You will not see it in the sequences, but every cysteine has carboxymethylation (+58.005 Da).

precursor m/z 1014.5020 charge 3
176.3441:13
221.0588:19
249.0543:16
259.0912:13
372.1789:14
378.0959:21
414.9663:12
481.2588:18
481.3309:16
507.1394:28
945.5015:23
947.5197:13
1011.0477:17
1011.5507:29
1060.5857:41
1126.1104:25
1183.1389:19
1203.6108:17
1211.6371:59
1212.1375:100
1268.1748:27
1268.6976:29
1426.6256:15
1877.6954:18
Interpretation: SCEELGNMVQELSGLHVLVNQLSENLK (prob. 90%)
Monoisotopic mass: 3040.4845 Da | Matched intensity: 75% | Backbone bonds with an ion: 9 of 26 | Source protein: Thrombospondin-2 (THBS2, P35442) | Location: 269-295 | Organism: Homo sapiens | Order not fixed by the main ion series: S1-C2, Q10-V19, N20-K27
Matched peaks:
mz,ion
221.06,a2
249.05,b2
259.09,internal EE
372.18,internal EEL
378.10,b3
507.14,b4
945.50,y8
1011.05,y18 2+
1011.55,y18 2+ 13C
1060.59,y19 2+
1126.11,y20 2+
1183.14,y21 2+
1211.64,y22 2+
1212.14,y22 2+ 13C
1268.17,y23 2+

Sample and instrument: The sample is from Homo sapiens. Recorded for this sample: strain: adipose-derived mesenchymal stromal cells; material: conditioned medium; treatment: none (resting); extract: proteins retained on 3 kDa filter. Cleaved with trypsin. The mass spectrometer used for acquisition was Orbitrap Fusion.